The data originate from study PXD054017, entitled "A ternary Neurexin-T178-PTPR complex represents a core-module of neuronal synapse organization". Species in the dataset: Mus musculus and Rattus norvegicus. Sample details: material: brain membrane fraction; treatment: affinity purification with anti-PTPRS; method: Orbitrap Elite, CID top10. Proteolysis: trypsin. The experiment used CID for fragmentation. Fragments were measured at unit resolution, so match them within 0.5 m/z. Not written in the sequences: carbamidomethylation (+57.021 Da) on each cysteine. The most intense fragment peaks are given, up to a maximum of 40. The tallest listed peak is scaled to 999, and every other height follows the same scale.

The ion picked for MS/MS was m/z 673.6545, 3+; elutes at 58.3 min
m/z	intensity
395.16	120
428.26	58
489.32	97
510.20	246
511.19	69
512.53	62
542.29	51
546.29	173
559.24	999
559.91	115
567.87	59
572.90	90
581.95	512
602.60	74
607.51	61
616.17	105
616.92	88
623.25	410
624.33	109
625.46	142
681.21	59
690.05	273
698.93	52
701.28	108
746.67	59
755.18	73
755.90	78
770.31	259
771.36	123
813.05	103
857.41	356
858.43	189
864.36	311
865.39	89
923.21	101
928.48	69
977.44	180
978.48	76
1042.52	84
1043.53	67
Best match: RGVEGSDYINASFIDGYR, weak; or RGVEGSDYINASFLDGYR, weak
Mass alone cannot separate the I and L versions.
Measured neutral mass: 2017.942 Da
Fragment assignments (first sequence): 395.16 (y(3)), 489.32 (b(9)(2+)), 510.20 (y(4)), 511.19 (y(4) 13C), 546.29 (b(10)(2+)), 572.90 (b(11)-H2O(2+)), 581.95 (b(11)(2+)), 623.25 (y(5)), 624.33 (y(5) 13C), 625.46 (b(12)(2+)), 698.93 (b(13)(2+)), 701.28 (b(7)), 770.31 (y(6)), 771.36 (y(6) 13C), 813.05 (b(15)(2+)), 857.41 (y(7)), 858.43 (y(7) 13C), 864.36 (b(8)), 865.39 (b(8) 13C), 923.21 (b(17)(2+) or y(17)-H2O(2+)), 928.48 (y(8)), 977.44 (b(9)), 978.48 (b(9) 13C), 1042.52 (y(9)), 1043.53 (y(9) 13C)